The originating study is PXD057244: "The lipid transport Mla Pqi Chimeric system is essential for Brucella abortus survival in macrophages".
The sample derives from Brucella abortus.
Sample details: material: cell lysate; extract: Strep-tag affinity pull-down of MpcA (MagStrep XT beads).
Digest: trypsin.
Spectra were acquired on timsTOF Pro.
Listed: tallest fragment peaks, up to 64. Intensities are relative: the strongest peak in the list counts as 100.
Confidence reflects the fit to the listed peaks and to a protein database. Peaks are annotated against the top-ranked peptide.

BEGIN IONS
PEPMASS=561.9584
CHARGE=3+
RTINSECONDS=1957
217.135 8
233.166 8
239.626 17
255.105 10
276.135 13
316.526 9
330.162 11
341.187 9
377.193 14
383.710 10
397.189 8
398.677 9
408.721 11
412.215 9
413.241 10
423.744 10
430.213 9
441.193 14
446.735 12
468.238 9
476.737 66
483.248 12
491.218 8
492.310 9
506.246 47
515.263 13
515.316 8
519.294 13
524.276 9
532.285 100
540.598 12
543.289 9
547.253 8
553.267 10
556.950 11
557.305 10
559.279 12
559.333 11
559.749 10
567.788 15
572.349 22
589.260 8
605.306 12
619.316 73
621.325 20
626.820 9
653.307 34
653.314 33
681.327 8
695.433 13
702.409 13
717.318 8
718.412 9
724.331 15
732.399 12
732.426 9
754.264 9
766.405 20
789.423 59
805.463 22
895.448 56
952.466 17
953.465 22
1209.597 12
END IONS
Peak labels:
| m/z | ion |
|---|---|
| 532.29 | y_6 |
| 619.32 | y_7 |
| 732.40 | y_8 |
| 789.42 | y_9 |
| 506.25 | b_4 |
| 653.31 | b_5 |
| 766.41 | b_6 |
| 383.71 | b_6++ |
| 895.45 | b_7 |
| 952.47 | b_8 |
| 476.74 | b_8++ |
| 1209.60 | b_11 |
| 605.31 | b_11++ |
| 515.26 | y_6-NH3 |
| 255.11 | b_2-NH3 |
| 524.28 | b_9-H2O++ |
| 567.79 | b_10-H2O++ |
| 341.19 | a_3 |
| 413.24 | internal-LEGL |
Peptide: DRPHFLEGLSGVSGGR (high)
PTMs: none
Chemical formula: C72H114N24O23
Precursor error: +2.7 ppm
Explained intensity: 52%
Bonds covered: 8 of 15
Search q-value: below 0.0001
Source protein: GlcG protein (BruAb1_1757, Q57BA9)
Organism: Brucella abortus
Measured neutral mass: 1682.853 Da
Order not fixed by the main ion series: D1-H4, V12-R16